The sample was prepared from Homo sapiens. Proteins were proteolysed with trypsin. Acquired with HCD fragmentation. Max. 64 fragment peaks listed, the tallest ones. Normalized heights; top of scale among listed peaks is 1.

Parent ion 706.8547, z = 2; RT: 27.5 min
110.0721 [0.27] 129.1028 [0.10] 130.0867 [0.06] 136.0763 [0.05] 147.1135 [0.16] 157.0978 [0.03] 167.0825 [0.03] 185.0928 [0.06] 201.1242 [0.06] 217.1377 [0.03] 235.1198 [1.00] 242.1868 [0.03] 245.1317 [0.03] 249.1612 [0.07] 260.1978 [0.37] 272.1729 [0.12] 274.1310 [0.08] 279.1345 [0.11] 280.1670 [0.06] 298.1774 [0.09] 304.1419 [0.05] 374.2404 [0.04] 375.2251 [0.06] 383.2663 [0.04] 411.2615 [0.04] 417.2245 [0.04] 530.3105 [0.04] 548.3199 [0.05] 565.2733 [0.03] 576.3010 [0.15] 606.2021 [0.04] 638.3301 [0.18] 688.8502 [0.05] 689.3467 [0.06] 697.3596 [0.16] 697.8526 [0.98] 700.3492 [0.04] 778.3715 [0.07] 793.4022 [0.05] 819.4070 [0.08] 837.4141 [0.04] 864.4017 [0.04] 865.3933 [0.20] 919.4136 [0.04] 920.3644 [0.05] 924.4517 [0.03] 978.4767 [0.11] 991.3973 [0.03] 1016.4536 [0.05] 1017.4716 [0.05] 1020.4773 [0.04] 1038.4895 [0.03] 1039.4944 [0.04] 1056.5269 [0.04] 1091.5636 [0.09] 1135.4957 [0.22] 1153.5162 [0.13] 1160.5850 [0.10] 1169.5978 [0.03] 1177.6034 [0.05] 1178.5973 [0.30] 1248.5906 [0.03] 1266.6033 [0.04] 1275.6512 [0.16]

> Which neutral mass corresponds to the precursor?
A neutral mass of 1411.695 Da follows from (m/z − 1.00728) × 2.

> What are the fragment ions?
147.1135 (y1), 260.1978 (y2), 375.2251 (y3), 576.3010 (y5), 865.3933 (y8), 978.4767 (y9), 1091.5636 (y10), 1178.5973 (y11), 1275.6512 (y12), 638.3301 (y12++), 235.1198 (b2), 548.3199 (b5), 837.4141 (b8), 924.4517 (b9), 1038.4895 (b10), 1153.5162 (b11), 1266.6033 (b12), 129.1028 (y1-H2O), 130.0867 (y1-NH3), 242.1868 (y2-H2O), 1160.5850 (y11-H2O), 304.1419 (b3-H2O), 417.2245 (b4-H2O), 530.3105 (b5-H2O), 819.4070 (b8-H2O), 1020.4773 (b10-H2O), 1248.5906 (b12-H2O), 697.8526 (parent-H2O++), 157.0978 (internal-PS-CO), 167.0825 (internal-PS-H2O), 185.0928 (internal-PS), 201.1242 (internal-SL), 280.1670 (internal-PSL-H2O), 298.1774 (internal-PSL), 411.2615 (internal-PSLI), 110.0721 (H immonium), 1039.4944 (b10 13C)

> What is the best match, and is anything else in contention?
HPSLISSDSNN(deam)LK (0.99)